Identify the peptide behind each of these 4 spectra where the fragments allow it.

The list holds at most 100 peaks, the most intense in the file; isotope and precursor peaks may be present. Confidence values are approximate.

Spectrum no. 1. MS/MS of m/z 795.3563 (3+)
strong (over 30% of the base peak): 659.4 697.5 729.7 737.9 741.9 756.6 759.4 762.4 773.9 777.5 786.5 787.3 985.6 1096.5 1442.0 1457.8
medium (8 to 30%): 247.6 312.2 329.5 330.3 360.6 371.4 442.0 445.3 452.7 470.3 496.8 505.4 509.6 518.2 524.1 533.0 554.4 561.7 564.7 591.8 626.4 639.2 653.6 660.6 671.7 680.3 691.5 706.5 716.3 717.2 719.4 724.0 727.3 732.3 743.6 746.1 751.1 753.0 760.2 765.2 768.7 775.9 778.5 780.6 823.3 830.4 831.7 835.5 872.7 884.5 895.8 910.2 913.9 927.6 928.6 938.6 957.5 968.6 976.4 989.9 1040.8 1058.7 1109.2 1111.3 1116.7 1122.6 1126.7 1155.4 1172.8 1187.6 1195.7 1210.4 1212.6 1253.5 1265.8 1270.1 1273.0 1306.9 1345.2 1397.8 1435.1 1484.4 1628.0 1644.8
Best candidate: [TMT6plex]-GGNGGSGGGGGNGGGNNPAWNM[Oxidation]HR
Chance of being right: 40%
Observed mass: 2383.047 Da
Peaks accounted for:
  312.2 y2 +HR
  759.4 y5 +WNM[Oxidation]
  927.6 y7 +PA
  1155.4 y9 +NN
  1212.6 y10 +G
  659.4 b6
  716.3 b7 +G
  1058.7 b12
  1457.8 b17
  729.7 b17(2+)
  554.4 b5-H2O
  1096.5 b23-H2O(2+)
  830.4 y6 or b9
  660.6 b6 iso1
  760.2 y5 iso1
  928.6 y7 iso1

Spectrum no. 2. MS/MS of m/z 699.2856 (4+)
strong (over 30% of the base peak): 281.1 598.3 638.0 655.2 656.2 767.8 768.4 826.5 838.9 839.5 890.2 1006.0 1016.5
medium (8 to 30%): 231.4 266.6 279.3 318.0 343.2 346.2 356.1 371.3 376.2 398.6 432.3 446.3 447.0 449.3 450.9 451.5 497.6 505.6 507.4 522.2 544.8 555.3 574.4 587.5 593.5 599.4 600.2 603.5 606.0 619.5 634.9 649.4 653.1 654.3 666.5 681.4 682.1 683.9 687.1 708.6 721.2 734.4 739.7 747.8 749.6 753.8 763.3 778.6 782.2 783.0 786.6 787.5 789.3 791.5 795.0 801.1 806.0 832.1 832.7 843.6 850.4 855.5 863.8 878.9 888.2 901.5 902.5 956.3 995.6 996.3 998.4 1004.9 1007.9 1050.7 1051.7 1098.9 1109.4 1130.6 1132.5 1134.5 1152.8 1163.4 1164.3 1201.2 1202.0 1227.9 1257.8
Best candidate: [TMT6plex]-K[TMT6plex]PES[Phospho]ES[Phospho]EEEDDDMGFGLFD
Chance of being right: 99%
Mods: a TMT 6/10/11-plex tag on the N-terminus, a TMT 6/10/11-plex tag on K1, phosphorylation on S4 and phosphorylation on S6
Calculated monoisotopic mass: 2793.1059 Da
Error: +2.6 ppm
Observed mass: 2793.113 Da
Peaks accounted for:
  281.1 y2 +FD
  598.3 y5 +FGL
  655.2 y6 +G
  901.5 y8 +DM
  1016.5 y9 +D
  587.5 b1 +[TMT6plex]-K[TMT6plex]
  767.8 b8(2+)
  890.2 b10(2+) +ED
  1004.9 b12(2+) +DD
  1098.9 b14(2+) +MG
  1201.2 b16(2+) +FG
  1257.8 b17(2+) +L
  599.4 y5 iso1
  656.2 y6 iso1

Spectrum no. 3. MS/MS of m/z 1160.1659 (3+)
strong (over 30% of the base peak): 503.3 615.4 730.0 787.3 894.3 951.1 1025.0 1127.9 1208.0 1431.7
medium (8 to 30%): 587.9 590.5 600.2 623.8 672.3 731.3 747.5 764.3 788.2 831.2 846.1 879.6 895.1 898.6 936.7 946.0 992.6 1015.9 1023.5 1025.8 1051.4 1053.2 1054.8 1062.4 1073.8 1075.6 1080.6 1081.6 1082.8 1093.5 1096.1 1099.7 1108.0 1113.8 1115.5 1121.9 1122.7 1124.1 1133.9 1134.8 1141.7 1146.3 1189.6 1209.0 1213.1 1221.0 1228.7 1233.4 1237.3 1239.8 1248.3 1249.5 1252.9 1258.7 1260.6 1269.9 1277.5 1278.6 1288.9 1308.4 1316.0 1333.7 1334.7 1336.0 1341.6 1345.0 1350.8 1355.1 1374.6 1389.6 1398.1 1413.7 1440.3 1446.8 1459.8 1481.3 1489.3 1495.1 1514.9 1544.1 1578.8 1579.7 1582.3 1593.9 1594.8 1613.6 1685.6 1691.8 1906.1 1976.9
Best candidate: [TMT6plex]-K[TMT6plex]PEANDDDDDVDLFGSDS[Phospho]EEEDGEAAR
Chance of being right: 70%
Lower-ranked matches: [TMT6plex]-K[TMT6plex]PEANDDDDDVDLFGS[Phospho]DSEEEDGEAAR [25%]
Observed mass: 3477.476 Da
Peaks accounted for, assuming the first:
  503.3 y5
  747.5 y7 +ED
  1374.6 y12
  1578.8 y14 +FG
  1691.8 y15 +L
  1398.1 y25(2+)
  1446.8 y26(2+) +P
  1113.8 b6
  1228.7 b7 +D
  730.0 b9(2+) +DD
  787.3 b10(2+) +D
  894.3 b12(2+) +VD
  951.1 b13(2+) +L
  1053.2 b15(2+) +FG
  1189.6 y11-H3PO4
  1333.7 y24(2+) or y13-H3PO4
  1127.9 precursor-H3PO4(3+)

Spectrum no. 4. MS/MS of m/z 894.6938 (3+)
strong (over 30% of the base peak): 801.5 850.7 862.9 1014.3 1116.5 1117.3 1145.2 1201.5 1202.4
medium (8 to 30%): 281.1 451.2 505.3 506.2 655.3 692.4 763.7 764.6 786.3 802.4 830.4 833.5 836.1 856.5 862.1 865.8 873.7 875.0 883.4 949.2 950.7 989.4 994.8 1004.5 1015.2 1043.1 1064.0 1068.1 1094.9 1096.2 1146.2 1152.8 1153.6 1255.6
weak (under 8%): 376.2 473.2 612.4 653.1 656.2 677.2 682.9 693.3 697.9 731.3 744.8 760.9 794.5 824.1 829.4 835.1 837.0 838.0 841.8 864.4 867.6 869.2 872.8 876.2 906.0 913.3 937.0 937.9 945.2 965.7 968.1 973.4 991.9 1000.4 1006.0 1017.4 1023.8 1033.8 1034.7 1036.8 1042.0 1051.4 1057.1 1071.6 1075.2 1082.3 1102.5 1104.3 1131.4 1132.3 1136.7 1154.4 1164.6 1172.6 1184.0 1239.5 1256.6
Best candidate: [TMT6plex]-K[TMT6plex]EEES[Phospho]DQS[Phospho]DDDMGFGLFD
Chance of being right: 75%
Observed mass: 2681.060 Da
Peaks accounted for:
  281.1 y2 +FD
  451.2 y4 +GL
  655.3 y6 +GF
  786.3 y7 +M
  1131.4 y10 +DDD
  949.2 b11(2+)
  1014.3 b12(2+) +M
  1043.1 b13(2+) +G
  1116.5 b14(2+) +F
  1145.2 b15(2+) +G
  1201.5 b16(2+) +L
  376.2 y3-H2O
  1239.5 b6-NH3
  1096.2 b15-H3PO4(2+)
  1152.8 b16-H3PO4(2+)
  862.1 precursor-H3PO4(3+)
  656.2 y6 iso1

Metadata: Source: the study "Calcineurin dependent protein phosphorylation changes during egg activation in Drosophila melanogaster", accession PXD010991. The sample was obtained from Drosophila melanogaster. Sample details: material: mature oocytes and activated unfertilized eggs (mixed in TMT set); extract: global proteome (high-pH reversed-phase fractions combined); mixed conditions: control and calcineurin-perturbed germline, oocyte and activated egg. Proteolysis was carried out with trypsin. Note that the instrument was Orbitrap Fusion. The fragment scans are low resolution (about ±0.5 m/z).